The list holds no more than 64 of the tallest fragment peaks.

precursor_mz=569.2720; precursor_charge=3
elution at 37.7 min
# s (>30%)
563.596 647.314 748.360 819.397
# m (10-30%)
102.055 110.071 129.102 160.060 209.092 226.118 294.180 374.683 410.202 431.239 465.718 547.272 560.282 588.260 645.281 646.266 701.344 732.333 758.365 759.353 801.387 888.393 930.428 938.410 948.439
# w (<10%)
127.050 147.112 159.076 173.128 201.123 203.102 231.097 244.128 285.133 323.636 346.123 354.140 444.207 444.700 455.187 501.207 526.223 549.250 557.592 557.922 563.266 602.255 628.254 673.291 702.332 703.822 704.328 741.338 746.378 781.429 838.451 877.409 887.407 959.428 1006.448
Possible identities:
* NKTE[Carbamidomethyl]DLEATSEHFK - 40%
* NKTED[Carbamidomethyl]LEATSEHFK - 30%
Localization is not certain.
Assigned peaks for the first candidate: 819.40 -> y7; 748.36 -> y6; 647.31 -> y5; 563.60 -> parent-NH3^3; 948.44 -> y8; 129.10 -> y1-H2O; 645.28 -> b5; 102.06 -> immonium E; 431.24 -> y3; 374.68 -> y6^2; 930.43 -> y8-H2O; 801.39 -> y7-H2O; 294.18 -> y2; 410.20 -> y7^2; 465.72 -> y8-H2O^2; 732.33 -> y12^2; 560.28 -> y4; 226.12 -> b2-NH3; 758.37 -> b6; 110.07 -> immonium H; 628.25 -> b5-NH3; 563.27 -> parent-H2O^3; 673.29 -> y11-NH3^2; 444.21 -> b7^2; 147.11 -> y1; 741.34 -> b6-NH3; 354.14 -> internal SEH; 887.41 -> b7; 285.13 -> internal HF; 455.19 -> internal TSEH; 501.21 -> internal SEHF

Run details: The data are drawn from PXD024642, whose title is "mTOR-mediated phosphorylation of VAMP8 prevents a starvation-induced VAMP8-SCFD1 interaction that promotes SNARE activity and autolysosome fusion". The sample material stems from Homo sapiens. The protein sample was treated with trypsin for digestion. The mass spectrometer used was LTQ Orbitrap, with HCD as the fragmentation method.